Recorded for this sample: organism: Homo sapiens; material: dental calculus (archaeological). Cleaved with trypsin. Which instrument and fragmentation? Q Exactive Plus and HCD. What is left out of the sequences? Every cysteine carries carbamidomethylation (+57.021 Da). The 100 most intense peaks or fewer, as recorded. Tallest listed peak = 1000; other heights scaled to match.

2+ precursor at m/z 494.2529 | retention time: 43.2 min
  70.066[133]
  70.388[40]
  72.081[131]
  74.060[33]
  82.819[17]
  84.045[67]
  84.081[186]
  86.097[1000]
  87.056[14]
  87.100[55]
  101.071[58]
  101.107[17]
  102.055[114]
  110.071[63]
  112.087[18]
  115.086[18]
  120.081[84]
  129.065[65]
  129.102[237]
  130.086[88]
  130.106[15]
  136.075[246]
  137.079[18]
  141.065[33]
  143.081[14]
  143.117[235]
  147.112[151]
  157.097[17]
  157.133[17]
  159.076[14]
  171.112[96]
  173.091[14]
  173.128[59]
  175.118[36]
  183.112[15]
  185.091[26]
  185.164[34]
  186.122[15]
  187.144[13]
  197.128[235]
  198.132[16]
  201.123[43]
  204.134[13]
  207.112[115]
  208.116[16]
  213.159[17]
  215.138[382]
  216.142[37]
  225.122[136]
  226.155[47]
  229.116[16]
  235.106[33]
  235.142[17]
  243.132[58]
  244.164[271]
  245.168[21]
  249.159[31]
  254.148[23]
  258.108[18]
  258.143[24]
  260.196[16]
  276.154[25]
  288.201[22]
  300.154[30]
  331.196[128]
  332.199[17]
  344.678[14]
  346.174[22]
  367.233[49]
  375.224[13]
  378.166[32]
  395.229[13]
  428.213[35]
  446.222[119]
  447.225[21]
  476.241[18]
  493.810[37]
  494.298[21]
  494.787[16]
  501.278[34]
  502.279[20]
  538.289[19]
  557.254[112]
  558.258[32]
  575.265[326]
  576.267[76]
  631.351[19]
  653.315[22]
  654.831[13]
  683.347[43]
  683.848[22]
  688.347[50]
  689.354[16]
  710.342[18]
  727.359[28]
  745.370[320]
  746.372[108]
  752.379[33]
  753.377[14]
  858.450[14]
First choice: ELGLEDSPK - secure
PTMs: none | Chemical formula: C42H70N10O17 | Intensity explained: 69% | Backbone bonds with an ion: 8 of 8 | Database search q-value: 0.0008 | Precursor neutral mass: 986.491 Da | Stretches of unproven order: none
Ions assigned: 70.066: imm. P, 84.045: imm. E-H2O, 84.081: imm. K-NH3, 86.097: imm. L/I, 87.100: imm. L/I M+1, 101.107: imm. K, 102.055: a1, 129.102: y1-H2O, 130.086: y1-NH3, 130.106: y1-H2O M+1, 143.117: internal LG-CO, 147.112: y1, 157.097: internal SP-CO, 171.112: internal LG, 185.091: internal SP, 215.138: a2, 216.142: a2 M+1, 225.122: b2-H2O, 226.155: y2-H2O, 243.132: b2, 244.164: y2, 245.168: y2 M+1, 300.154: b3, 331.196: y3, 332.199: y3 M+1, 344.678: y6^2, 395.229: b4-H2O, 428.213: y4-H2O, 446.222: y4, 447.225: y4 M+1, 557.254: y5-H2O, 558.258: y5-H2O M+1, 575.265: y5, 576.267: y5 M+1, 688.347: y6, 689.354: y6 M+1, 727.359: y7-H2O, 745.370: y7, 746.372: y7 M+1, 858.450: y8